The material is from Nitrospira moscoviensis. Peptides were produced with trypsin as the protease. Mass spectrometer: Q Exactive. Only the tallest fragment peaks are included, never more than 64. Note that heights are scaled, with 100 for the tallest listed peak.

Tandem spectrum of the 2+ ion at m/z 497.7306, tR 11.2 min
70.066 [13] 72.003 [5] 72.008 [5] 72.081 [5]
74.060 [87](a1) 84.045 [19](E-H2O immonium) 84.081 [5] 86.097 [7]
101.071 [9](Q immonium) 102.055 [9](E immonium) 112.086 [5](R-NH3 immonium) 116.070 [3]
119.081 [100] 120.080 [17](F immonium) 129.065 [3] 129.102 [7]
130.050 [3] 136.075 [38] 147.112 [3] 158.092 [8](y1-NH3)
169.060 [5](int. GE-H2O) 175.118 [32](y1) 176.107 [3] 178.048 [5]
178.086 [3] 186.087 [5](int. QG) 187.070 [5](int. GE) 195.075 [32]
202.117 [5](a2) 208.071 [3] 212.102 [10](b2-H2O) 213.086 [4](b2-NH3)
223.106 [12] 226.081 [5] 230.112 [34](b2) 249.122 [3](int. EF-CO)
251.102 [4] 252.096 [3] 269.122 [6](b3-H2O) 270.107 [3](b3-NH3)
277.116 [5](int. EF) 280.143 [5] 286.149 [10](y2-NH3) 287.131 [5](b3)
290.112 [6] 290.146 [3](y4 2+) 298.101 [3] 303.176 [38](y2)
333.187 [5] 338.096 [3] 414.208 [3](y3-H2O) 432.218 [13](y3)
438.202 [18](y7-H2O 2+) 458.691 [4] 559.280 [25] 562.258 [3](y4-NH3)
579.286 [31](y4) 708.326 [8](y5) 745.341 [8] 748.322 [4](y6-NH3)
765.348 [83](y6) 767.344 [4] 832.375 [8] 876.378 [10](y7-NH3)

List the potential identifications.
TQGEFEQR (confident, 99%)
Probably co-isolated: YSGEPETGR (2+), giving b2 at 251.102; y3 at 333.187; y5 at 559.280; y7 at 745.341; y8 at 832.375